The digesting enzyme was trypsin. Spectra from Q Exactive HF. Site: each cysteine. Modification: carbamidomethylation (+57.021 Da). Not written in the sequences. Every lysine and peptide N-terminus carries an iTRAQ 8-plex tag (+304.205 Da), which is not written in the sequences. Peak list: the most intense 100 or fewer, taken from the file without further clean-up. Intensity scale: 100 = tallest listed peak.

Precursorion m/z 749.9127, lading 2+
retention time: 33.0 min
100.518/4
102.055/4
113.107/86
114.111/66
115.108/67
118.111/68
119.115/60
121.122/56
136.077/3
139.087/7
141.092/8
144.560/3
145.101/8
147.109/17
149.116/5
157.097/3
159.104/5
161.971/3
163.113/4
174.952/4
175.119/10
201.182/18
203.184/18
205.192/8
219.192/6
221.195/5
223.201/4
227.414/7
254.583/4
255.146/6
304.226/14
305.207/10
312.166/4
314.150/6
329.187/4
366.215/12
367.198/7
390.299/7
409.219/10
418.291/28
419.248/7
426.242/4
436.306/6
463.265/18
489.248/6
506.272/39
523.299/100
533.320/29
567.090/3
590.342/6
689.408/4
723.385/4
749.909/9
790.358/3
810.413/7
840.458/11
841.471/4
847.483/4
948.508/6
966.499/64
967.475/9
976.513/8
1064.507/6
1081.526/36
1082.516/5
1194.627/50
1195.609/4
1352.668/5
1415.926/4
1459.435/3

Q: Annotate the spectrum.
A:
175.12: y1
329.19: y3
426.24: y4
523.30: y5
723.39: y7
810.41: y8
966.50: y10
1081.53: y11
418.29: b1
533.32: b2
590.34: b3
689.41: b4
847.48: b6
976.51: b7
255.15: y2-NH3
312.17: y3-NH3
409.22: y4-NH3
506.27: y5-NH3
948.51: y10-H2O
1064.51: y11-NH3
390.30: a1
749.91: p++
157.10: internal GV
102.06: E immonium
113.11: reporter ion
114.11: reporter ion
115.11: reporter ion
118.11: reporter ion
119.12: reporter ion
121.12: reporter ion

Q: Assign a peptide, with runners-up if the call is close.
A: LN[Deamidated]GVSAEPPGPR, 99%

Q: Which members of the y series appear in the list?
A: y1, y3, y4, y5, y7, y8, y10 and y11.

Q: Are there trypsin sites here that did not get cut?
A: No missed cleavages.